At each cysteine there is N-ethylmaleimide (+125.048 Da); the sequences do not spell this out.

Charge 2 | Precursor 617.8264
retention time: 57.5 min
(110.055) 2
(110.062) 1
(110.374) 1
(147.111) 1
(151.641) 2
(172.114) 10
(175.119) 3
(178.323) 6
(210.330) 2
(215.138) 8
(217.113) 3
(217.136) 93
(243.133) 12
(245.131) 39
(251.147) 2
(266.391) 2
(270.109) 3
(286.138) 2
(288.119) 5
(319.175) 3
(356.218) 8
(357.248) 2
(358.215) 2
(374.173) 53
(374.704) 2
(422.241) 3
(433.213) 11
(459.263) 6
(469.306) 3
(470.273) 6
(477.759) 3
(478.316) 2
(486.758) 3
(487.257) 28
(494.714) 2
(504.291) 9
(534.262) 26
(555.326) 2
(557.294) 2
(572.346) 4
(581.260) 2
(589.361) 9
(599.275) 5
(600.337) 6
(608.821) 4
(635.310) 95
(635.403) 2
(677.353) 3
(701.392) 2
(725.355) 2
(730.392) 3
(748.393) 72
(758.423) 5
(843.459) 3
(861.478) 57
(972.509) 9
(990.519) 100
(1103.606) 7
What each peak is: 175.12 is y1, 215.14 is internal-LT, 217.14 is a2, 243.13 is internal-IE, 245.13 is b2, 319.18 is y3, 356.22 is internal-IEL, 374.17 is b3, 374.70 is y7²⁺, 422.24 is y8-H2O²⁺, 433.21 is y4, 459.26 is a4, 486.76 is y9-H2O²⁺, 487.26 is b4, 534.26 is y5, 572.35 is a5, 600.34 is b5, 608.82 is p-H2O²⁺, 635.31 is y6, 701.39 is b6, 748.39 is y7, 843.46 is y8-H2O, 861.48 is y8, 972.51 is y9-H2O, 990.52 is y9, 1103.61 is y10
Proposed peptide: MIELLTTNSGR (0.99)
Modifications: none | Chemical formula: C51H91N15O18S | Matched intensity: 86% | Bonds covered: 9 of 10

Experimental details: The study covers Yarrowia lipolytica and Rhodotorula toruloides. Sample details: strain: IFO0880; material: cells; method: label-free data-dependent acquisition, Orbitrap Fusion Lumos. Proteolytic enzyme: trypsin. The peptide ions were fragmented by HCD.